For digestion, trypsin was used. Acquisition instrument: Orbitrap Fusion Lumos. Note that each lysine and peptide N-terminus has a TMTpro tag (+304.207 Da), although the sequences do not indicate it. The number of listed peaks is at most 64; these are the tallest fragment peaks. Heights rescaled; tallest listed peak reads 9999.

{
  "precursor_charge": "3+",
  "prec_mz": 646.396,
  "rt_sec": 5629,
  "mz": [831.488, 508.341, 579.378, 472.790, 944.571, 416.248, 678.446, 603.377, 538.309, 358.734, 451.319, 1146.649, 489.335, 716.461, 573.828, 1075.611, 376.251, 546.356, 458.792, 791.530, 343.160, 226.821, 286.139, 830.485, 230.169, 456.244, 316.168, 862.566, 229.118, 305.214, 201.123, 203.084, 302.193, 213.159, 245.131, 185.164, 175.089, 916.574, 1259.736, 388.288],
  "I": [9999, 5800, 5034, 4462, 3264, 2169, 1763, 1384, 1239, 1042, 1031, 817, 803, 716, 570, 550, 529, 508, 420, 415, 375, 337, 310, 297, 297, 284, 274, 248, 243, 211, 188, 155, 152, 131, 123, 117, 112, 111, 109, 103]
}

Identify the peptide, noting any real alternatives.
ALGGLDIMALVAGK [99%]

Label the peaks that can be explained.
175.089 = int MA-CO; 185.164 = int LV-CO; 201.123 = int LD-CO; 203.084 = int MA; 213.159 = int LV; 229.118 = int LD; 245.131 = int IM; 286.139 = int GLD; 305.214 = whole tag; 316.168 = int IMA; 343.160 = int GGLD; 376.251 = b1; 451.319 = y1; 489.335 = b2; 508.341 = y2; 546.356 = b3; 579.378 = y3; 603.377 = b4; 678.446 = y4; 716.461 = b5; 791.530 = y5; 831.488 = b6; 862.566 = y6; 916.574 = a7; 944.571 = b7; 1075.611 = b8; 1146.649 = b9; 1259.736 = b10

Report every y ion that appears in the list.
y1, y2, y3, y4, y5 and y6.

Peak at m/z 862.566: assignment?
What appears at m/z 862.566 is y6, namely the last 6 residues (ALVAGK), charge 1+.

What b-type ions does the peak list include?
b1, b2, b3, b4, b5, b6, b7, b8, b9 and b10.